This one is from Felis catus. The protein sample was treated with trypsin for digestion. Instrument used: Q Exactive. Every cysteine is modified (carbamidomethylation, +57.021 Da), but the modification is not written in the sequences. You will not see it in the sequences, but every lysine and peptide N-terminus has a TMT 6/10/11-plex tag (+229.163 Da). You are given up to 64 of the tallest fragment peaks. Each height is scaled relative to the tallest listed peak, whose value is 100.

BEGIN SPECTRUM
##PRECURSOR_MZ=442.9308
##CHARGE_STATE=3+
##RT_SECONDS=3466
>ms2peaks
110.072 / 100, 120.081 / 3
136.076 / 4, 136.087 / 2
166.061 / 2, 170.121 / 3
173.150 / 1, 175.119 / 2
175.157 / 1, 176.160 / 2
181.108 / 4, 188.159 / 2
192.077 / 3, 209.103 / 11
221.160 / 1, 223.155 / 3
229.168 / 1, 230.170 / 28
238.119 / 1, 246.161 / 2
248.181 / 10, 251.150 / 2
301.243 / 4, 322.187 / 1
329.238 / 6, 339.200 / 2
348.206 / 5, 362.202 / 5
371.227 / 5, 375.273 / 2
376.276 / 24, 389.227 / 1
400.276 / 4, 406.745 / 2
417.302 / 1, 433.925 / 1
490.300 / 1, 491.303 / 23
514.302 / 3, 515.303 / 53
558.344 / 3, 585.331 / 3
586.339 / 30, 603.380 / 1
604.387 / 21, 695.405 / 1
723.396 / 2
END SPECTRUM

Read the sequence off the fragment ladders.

The precursor is at m/z 442.9308, its charge is 3+, and its neutral mass is 1325.771 Da.

y series, reading in from the C-terminus, initial value water plus a proton (19.018):
y1 376.276: +357.258 = K(+229.16)
y2 491.303: +115.027 = D
y3 604.387: +113.084 = L/I
Taking the last y ion from MH+ leaves 722.39 = unidentified residues

b ions in order from the N-terminus, measured from a proton (1.007):
b1 329.238: +328.231 = V with the terminal +229.16
b2 400.276: +71.038 = A
b3 515.303: +115.027 = D
b4 586.339: +71.036 = A
b5 723.396: +137.057 = H
MH+ less water exceeds the last b ion by 585.37, corresponding to unidentified residues

VADAHLDK is the matched peptide, and its calculated mass is 1325.771 Da. The mass differences alone cannot distinguish L from I.

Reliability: very strong, 99%
Fragment assignments:
110.072 → H immonium
181.108 → internal AH-CO
209.103 → internal AH
223.155 → internal HL-CO
230.170 → whole tag
251.150 → internal HL
301.243 → a1
322.187 → internal AHL
329.238 → b1
362.202 → b5^2
371.227 → y4^2
376.276 → y1
400.276 → b2
406.745 → y5^2
491.303 → y2
515.303 → b3
558.344 → a4
586.339 → b4
604.387 → y3
695.405 → a5
723.396 → b5